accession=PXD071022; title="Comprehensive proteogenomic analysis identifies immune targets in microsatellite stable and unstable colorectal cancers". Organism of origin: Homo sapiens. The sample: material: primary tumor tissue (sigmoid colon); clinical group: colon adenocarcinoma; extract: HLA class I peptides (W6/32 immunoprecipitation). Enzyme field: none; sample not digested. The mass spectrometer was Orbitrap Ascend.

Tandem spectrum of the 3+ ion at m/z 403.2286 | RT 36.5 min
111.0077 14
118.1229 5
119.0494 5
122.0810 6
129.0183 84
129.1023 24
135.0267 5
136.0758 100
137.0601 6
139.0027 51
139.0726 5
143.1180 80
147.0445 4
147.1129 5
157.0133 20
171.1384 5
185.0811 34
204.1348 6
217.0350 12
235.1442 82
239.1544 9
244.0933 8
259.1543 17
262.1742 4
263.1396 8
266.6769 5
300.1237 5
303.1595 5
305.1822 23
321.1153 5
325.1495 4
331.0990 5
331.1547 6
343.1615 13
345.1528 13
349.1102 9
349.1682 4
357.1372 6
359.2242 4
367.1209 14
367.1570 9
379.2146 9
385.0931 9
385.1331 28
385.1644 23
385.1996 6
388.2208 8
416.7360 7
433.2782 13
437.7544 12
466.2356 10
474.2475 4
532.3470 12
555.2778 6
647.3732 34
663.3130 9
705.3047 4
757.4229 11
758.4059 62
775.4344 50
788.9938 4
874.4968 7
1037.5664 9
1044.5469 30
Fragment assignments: y1 (147.1129), y2 (204.1348), y3 (305.1822), y4 (433.2782), y5 (532.3470), y5(2+) (266.6769), y6 (647.3732), y7 (775.4344), y7(2+) (388.2208), y8 (874.4968), y8(2+) (437.7544), y9 (1037.5664), y1-H2O (129.1023), y7-H2O (757.4229), y7-NH3 (758.4059), y7-H2O(2+) (379.2146), b10-NH3 (1044.5469), a2 (143.1180), YV-CO internal (235.1442), QD internal (244.0933), YV internal (263.1396), VQD internal (343.1615), immonium Y (136.0758)
What it could be:
  GIYVQDVKTGK [almost certain, 99%]
Chemical formula: C54H90N14O17; Mass error: +2.6 ppm; Bonds covered: 9 of 10; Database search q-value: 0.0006; Organism: Homo sapiens; Stretches of unproven order: G1-I2